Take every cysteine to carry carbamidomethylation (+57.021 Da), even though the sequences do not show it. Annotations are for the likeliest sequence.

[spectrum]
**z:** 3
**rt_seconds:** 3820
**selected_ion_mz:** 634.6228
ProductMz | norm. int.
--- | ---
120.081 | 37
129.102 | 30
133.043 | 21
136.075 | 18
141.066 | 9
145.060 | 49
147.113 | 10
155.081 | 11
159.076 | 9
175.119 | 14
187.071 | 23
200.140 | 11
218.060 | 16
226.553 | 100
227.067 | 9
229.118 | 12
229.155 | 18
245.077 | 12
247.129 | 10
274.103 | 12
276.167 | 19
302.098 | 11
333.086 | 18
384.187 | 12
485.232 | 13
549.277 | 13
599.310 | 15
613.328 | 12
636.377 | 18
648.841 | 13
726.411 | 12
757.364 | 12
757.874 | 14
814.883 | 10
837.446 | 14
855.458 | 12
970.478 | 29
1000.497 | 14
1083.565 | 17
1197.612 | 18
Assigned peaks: 247.129 is y2 | 384.187 is y3 | 485.232 is y4 | 613.328 is y5 | 726.411 is y6 | 855.458 is y7 | 970.478 is y8 | 1083.565 is y9 | 1197.612 is y10 | 599.310 is y10^2+ | 648.841 is y11^2+ | 757.364 is y13^2+ | 814.883 is y14^2+ | 145.060 is b2 | 274.103 is b3 | 229.118 is y2-H2O | 837.446 is y7-H2O | 302.098 is int GED | 333.086 is int DGC | 133.043 is imm(C(cam))
Rank 1: SGEDGCVNLDELKTHLD 99%
Mods: only the fixed ones | Formula: C77H124N22O32S | Calculated monoisotopic mass: 1900.8473 Da | Precursor error: -0.4 ppm | Matched intensity: 44% | Bond coverage: 13 of 16 | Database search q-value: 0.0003 | Source protein: Probable glycine dehydrogenase (decarboxylating) subunit 2 (gcvPB, A0ABX5QRC0) | Residues: 183-199 | Protein's organism: Fervidobacterium changbaicum | Neutral mass: 1900.847 Da | Order taken from the database: S1-G2, G5-C6, L16-D17

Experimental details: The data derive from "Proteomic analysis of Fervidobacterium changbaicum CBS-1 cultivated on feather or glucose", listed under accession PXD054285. Source species: Fervidobacterium changbaicum. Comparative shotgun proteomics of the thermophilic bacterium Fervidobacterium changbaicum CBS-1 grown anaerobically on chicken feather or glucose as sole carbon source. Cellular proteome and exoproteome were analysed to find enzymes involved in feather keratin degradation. Experimental condition: strain: CBS-1; genome: CP026721. The peptides result from digestion with trypsin. Measured on Orbitrap Exploris 480.